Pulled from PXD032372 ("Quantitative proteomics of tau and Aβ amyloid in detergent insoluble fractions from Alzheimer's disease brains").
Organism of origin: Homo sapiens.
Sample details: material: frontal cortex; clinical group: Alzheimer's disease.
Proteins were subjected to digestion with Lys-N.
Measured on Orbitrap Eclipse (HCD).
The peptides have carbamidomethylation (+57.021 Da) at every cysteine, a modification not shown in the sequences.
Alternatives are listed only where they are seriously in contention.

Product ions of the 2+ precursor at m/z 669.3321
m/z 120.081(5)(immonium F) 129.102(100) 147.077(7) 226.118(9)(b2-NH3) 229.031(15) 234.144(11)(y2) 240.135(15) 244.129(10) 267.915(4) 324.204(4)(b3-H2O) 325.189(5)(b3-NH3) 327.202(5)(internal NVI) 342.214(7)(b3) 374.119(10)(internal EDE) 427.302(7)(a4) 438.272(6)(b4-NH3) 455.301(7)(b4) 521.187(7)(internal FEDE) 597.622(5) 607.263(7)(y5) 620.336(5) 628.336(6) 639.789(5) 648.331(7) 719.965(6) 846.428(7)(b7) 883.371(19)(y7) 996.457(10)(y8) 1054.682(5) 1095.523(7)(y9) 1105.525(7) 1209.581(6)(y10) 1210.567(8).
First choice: KNVIFEDEEKS (99%)
Mods: none
Formula: C58H92N14O22
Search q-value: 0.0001
Protein: ADP-ribosylation factor-binding protein GGA1 (GGA1, Q9UJY5)
Species: Homo sapiens